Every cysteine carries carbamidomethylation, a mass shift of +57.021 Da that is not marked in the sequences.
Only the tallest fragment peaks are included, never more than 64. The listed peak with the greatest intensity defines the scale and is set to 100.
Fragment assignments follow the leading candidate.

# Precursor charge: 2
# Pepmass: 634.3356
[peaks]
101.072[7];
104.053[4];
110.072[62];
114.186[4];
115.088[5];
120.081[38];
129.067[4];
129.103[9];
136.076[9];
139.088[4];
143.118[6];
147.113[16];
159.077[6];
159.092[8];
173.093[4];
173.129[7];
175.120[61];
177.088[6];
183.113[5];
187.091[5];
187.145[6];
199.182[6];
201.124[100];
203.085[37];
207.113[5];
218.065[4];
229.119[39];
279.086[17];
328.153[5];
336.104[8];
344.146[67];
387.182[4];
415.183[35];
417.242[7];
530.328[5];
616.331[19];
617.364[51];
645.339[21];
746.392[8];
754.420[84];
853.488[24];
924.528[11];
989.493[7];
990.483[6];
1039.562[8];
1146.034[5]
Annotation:
mz,ion
175.120,y1
417.242,y3
530.328,y4
617.364,y5
754.420,y6
853.488,y7
924.528,y8
1039.562,y9
229.119,b2
344.146,b3
415.183,b4
201.124,a2
110.072,imm. H
Hits:
#1 DLDAVHSLLER: 99%
Calculated mass: 1266.6568 Da; Precursor error: -0.1 ppm; Cleavages seen: 8 of 10; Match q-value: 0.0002; Protein match: Glycylpeptide N-tetradecanoyltransferase (SMACR_07452, A0A8S8ZCQ8); Precursor neutral mass: 1266.657 Da

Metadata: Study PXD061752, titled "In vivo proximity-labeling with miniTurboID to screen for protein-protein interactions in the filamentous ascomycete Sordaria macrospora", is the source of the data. The sample was prepared from Sordaria macrospora. Sample details: material: mycelium, biotin affinity-enriched proteins; medium: Biomalt maize medium. Digest: trypsin. MS instrument: Q Exactive HF. Fragment m/z values are singly charged equivalents where a charge could be assigned, and as recorded otherwise.